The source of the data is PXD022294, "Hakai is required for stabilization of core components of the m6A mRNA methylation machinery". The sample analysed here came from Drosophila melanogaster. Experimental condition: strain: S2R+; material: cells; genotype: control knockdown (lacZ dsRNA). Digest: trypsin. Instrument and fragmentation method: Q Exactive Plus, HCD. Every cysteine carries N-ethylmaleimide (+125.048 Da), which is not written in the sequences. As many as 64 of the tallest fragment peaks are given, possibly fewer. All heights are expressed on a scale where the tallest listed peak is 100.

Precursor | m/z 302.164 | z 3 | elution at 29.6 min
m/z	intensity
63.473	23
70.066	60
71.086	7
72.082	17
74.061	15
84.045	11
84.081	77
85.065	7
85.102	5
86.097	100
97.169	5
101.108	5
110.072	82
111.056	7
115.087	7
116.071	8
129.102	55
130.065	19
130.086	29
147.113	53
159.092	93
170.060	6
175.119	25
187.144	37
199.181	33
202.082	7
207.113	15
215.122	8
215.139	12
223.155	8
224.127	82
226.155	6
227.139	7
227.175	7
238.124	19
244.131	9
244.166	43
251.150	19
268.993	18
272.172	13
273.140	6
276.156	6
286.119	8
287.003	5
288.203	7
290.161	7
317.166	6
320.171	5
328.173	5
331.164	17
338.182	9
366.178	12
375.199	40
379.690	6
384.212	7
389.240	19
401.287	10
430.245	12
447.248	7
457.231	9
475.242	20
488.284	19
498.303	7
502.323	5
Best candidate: HLSHWPK
Estimated probability: 99%
Modified residues: none | Formula: C43H61N13O9 | Explained intensity: 59% | Residues whose order the peaks leave open: none
Peak labels:
70.066,imm(P)
74.061,y1++
84.081,imm(K-NH3)
86.097,imm(L/I)
101.108,imm(K)
110.072,imm(H)
129.102,y1-H2O
130.086,y1-NH3
147.113,y1
159.092,imm(W)
207.113,y3-NH3++
223.155,a2
226.155,y2-H2O
227.139,y2-NH3
238.124,b4++
244.166,y2
251.150,b2
320.171,b3-H2O
331.164,b5++
338.182,b3
379.690,b6++
384.212,y6++
430.245,y3
447.248,a4
457.231,b4-H2O
475.242,b4